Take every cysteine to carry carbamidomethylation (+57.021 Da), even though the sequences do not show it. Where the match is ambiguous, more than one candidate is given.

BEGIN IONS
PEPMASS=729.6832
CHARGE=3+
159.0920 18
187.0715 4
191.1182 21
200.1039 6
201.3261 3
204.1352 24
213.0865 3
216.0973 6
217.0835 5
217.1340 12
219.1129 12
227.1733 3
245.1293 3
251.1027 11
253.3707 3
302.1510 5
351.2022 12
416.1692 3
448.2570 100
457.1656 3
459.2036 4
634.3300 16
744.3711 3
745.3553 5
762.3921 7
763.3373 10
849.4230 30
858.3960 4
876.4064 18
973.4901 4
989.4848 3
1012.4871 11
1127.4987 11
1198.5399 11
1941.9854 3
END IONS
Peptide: AFAQTDELLADYSQWPFGK - very strong, 99%
Chemical formula: C102H143N23O31 | Mass error: -1.9 ppm | Explained intensity: 92% | Organism: Verticillium dahliae | Observed mass: 2186.028 Da | Order not fixed by the main ion series: A1-F2, A3-E7, G18-K19
Peak annotations: 159.09 W immonium; 187.07 AD internal; 191.12 a(2); 200.10 AQ internal; 204.14 y(2); 216.10 SQ internal; 217.08 TD internal; 217.13 PF-CO internal; 219.11 b(2); 227.17 LL internal; 245.13 PF internal; 251.10 YS internal; 302.15 PFG internal; 351.20 y(3); 448.26 y(4); 634.33 y(5); 745.36 y(6)-NH3; 762.39 y(6); 763.34 b(7); 849.42 y(7); 858.40 b(8)-H2O; 876.41 b(8); 989.48 b(9); 1012.49 y(8); 1127.50 y(9); 1198.54 y(10)

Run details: The sample was prepared from Verticillium dahliae JR2. Sample details: strain: JR2; material: mycelium; medium: potato dextrose medium; time: 72 h growth; extract: GFP-Trap affinity pull-down. Cleaved with trypsin. Data acquired on Q Exactive HF. Where isotope peaks gave a fragment's charge, it was converted to its singly charged m/z.